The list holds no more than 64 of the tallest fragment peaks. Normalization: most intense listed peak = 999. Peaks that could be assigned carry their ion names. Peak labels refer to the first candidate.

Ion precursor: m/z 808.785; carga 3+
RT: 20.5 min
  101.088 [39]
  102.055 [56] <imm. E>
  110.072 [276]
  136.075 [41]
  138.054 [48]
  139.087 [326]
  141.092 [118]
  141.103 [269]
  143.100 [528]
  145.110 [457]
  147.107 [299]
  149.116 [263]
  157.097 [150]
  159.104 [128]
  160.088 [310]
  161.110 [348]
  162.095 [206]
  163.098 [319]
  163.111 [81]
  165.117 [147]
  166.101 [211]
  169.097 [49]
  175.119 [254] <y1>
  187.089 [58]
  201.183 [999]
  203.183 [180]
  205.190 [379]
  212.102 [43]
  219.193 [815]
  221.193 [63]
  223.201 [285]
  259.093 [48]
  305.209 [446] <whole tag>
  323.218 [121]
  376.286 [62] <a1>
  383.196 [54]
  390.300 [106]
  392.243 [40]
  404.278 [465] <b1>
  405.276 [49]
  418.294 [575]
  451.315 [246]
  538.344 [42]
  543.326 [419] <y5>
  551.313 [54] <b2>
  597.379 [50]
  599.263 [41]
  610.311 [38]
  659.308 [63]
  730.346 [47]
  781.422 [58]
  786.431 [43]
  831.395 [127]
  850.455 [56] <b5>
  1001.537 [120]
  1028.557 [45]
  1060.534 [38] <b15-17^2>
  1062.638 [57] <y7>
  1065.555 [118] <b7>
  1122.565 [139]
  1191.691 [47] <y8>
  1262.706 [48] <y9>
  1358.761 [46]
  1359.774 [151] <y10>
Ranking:
#1 [iTRAQ8plex]-VM[Oxidation]LGETNPAESK[iTRAQ8plex]PGTIR (strong, 90%)
Mods: an iTRAQ 8-plex tag on the N-terminus, oxidation on M2 and an iTRAQ 8-plex tag on K12; Chemical formula: C90[13C]14H178N28[15N]2O33S; Monoisotopic mass: 2423.3304 Da; Intensity explained: 19%; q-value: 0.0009; Precursor neutral mass: 2423.333 Da; Order not shown by the fragments: L3-E5, T6-N7, S11-K12, P13-I16

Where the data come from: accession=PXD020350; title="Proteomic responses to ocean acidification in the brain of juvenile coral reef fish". Origin (species): Acanthochromis polyacanthus. The sample: material: whole brain; time: juvenile, 5 weeks old; extract: protein, tryptic peptides, SCX fractionated; mixed channels: control and elevated CO2 (short-term, long-term, inter-generational) for sensitive and tolerant parental phenotypes. The proteins had been digested by trypsin. Spectra from Q Exactive HF.